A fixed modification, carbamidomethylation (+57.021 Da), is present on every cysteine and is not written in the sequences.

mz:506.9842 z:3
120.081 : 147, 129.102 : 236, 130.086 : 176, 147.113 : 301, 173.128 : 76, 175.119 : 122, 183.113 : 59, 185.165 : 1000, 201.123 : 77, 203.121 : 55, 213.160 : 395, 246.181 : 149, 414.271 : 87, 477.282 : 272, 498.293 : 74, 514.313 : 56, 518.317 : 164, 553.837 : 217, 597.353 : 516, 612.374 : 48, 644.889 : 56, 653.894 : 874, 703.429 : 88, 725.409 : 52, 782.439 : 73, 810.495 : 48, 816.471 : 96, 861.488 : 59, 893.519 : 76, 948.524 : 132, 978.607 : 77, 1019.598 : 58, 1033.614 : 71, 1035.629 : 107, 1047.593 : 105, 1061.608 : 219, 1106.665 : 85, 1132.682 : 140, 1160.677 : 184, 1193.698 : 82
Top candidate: LVLSAGPLRPTPAVK (confidence 99%)
Modified residues: none | Theoretical neutral mass: 1517.9293 Da | Organism: Homo sapiens | Precursor neutral mass: 1517.931 Da
Annotated peaks:
  147.113 y1 +K
  246.181 y2 +V
  414.271 y4 +PA
  612.374 y6 +PT
  978.607 y9 +PLR
  1035.629 y10 +G
  518.317 y10(2+)
  1106.665 y11 +A
  553.837 y11(2+)
  1193.698 y12 +S
  597.353 y12(2+)
  653.894 y13(2+) +L
  703.429 y14(2+) +V
  213.160 b2 +LV
  129.102 y1-18
  130.086 y1-17
  498.293 y5-17
  644.889 y13-18(2+)
  185.165 a2
  173.128 LS-28 internal
  183.113 LS-18 internal
  201.123 LS internal

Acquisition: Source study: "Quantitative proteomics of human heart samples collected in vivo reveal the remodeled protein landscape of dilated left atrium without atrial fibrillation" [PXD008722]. The sample under study is from Homo sapiens. Conditions of this sample: material: right atrium biopsy; clinical group: mitral valve regurgitation; fraction: 7. Digestion: trypsin. The measurements used Q Exactive as the mass spectrometer and HCD for fragmentation.